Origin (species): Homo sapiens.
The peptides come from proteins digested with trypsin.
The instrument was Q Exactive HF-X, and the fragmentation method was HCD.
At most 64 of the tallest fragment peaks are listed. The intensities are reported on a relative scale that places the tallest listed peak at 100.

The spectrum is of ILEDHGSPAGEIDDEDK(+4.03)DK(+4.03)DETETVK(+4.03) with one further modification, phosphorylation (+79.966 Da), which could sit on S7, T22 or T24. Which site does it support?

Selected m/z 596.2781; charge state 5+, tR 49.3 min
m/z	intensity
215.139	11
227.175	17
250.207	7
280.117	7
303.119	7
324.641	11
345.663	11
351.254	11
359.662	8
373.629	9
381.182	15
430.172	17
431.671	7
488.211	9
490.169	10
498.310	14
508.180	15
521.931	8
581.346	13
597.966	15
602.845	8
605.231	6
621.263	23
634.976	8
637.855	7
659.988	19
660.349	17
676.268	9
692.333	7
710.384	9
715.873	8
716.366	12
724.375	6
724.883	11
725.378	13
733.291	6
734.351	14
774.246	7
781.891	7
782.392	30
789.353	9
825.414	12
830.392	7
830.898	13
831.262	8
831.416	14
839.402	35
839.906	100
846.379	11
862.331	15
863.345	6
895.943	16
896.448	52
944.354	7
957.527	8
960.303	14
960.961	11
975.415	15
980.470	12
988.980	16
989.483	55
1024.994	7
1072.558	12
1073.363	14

The modification sits at S7, so the peptide is ILEDHGS(+79.97)PAGEIDDEDK(+4.03)DK(+4.03)DETETVK(+4.03). When tested against y14++ at 839.906, y15++ at 896.448 and y17++ at 989.483, the placement at S7 holds and the placement at T22 does not. The fragment evidence, y14++ at 839.906, y15++ at 896.448 and y17++ at 989.483, agrees with S7 but not with T24.

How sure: 99%
What each peak is: 227.175 b2+, 250.207 y2+, 351.254 y3+, 521.931 y13+++, 581.346 y5+, 597.966 y15+++, 602.845 y10++, 659.988 y17+++, 660.349 y11++, 710.384 y6+, 715.873 y12-H2O++, 716.366 y12-NH3++, 724.883 y12++, 734.351 b7-H3PO4+, 782.392 y13++, 825.414 y7+, 830.898 y14-H2O++, 839.906 y14++, 896.448 y15++, 957.527 y8+, 960.961 y16++, 980.470 y17-H2O++, 989.483 y17++, 1024.994 y18++, 1072.558 y9+